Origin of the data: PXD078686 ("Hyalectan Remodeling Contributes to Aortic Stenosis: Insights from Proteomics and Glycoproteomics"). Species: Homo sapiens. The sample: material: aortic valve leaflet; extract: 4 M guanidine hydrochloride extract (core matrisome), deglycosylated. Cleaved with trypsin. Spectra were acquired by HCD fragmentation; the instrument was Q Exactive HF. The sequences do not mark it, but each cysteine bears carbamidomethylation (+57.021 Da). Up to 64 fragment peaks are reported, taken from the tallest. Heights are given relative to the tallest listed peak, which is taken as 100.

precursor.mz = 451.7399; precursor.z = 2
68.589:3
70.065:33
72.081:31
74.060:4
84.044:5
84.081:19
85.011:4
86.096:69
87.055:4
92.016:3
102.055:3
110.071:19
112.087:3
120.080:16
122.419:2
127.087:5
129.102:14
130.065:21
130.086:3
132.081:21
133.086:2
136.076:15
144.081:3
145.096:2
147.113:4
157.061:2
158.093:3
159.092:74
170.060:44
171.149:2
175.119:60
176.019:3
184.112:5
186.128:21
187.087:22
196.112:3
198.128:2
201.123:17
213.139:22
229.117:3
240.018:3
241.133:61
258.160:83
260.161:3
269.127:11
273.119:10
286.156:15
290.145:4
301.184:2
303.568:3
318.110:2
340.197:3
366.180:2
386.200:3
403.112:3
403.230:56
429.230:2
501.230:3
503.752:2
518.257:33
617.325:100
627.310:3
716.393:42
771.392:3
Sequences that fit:
* WVVDLDR [very high, 99%]
PTMs: none; Molecular formula: C41H63N11O12; Calculated mass: 901.4658 Da; Matched intensity: 58%; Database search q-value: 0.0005; From protein: Fibronectin type III domain-containing protein 1 (FNDC1, Q4ZHG4); Residues: 1356-1362; Organism: Homo sapiens; Observed mass: 901.465 Da; Residues the ladder does not order: none
What each peak is: V immonium at 72.08; L/I immonium at 86.10; R-NH3 immonium at 112.09; y1-NH3 at 158.09; W immonium at 159.09; y1 at 175.12; DL-CO internal at 201.12; DL internal at 229.12; a2 at 258.16; y2-NH3 at 273.12; b2 at 286.16; y2 at 290.15; y3-NH3 at 386.20; y3 at 403.23; y4-NH3 at 501.23; y4 at 518.26; y5 at 617.33; y6 at 716.39